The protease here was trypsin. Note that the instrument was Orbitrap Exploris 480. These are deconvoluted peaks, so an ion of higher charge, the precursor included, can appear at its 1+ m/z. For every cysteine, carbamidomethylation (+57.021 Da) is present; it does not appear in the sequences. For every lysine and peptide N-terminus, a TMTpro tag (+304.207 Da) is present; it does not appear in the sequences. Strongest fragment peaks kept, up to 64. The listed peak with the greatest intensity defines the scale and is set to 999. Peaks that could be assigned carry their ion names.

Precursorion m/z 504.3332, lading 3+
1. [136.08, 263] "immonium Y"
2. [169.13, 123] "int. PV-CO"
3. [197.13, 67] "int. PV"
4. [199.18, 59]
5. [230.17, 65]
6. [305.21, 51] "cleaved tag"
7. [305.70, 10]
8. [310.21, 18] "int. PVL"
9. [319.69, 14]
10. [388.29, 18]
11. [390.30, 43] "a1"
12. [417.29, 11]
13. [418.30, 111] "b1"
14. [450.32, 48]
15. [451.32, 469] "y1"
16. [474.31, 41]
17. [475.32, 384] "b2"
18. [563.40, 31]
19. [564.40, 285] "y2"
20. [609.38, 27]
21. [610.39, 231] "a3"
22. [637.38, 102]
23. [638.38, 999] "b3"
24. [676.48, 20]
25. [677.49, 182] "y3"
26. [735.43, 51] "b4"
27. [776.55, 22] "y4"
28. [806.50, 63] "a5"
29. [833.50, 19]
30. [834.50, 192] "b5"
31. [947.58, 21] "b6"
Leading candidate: IGYPVLIK
Confidence: near certain, 99%
PTMs: only the fixed ones
Monoisotopic mass: 1509.9780 Da
Precursor mass error: -0.1 ppm
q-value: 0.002
Observed mass: 1509.978 Da
Order not fixed by the main ion series: none